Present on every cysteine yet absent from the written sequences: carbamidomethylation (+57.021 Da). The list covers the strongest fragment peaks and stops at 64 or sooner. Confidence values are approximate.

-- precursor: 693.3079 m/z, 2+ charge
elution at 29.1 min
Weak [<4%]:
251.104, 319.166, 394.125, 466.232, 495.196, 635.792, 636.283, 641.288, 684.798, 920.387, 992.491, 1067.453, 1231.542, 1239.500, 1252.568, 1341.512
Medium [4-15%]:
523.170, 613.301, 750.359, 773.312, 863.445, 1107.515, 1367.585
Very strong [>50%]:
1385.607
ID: DYDEIHFFGDK (0.99)
Mods: none | Molecular formula: C64H84N14O21 | Calculated mass: 1384.5935 Da | Precursor error: +5.6 ppm | Share of listed intensity explained: 91% | Bonds covered: 9 of 10 | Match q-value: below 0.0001 | Observed mass: 1384.601 Da | Order taken from the database: G9-D10
Annotation: y3 319.166 | y4 466.232 | y5 613.301 | y6 750.359 | y7 863.445 | y8 992.491 | y9 1107.515 | y10²⁺ 635.792 | b3 394.125 | b4 523.170 | b6 773.312 | b7 920.387 | b8 1067.453 | b10 1239.500 | y10-H2O 1252.568 | a2 251.104 | p-NH3²⁺ 684.798 | p 1385.607

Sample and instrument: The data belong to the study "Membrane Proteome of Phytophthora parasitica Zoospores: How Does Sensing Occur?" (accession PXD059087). The biological source of the sample is Phytophthora nicotianae. Experimental condition: material: zoospore flagella membrane fraction; time: zoospore stage; medium: V8 liquid medium, then 2% water agar for 7 days, zoospores released in water; extract: membrane-enriched (Mem-PER), SDS-PAGE gel band in-gel tryptic digest. Protease for the digest: trypsin. The instrument in this experiment was timsTOF Pro.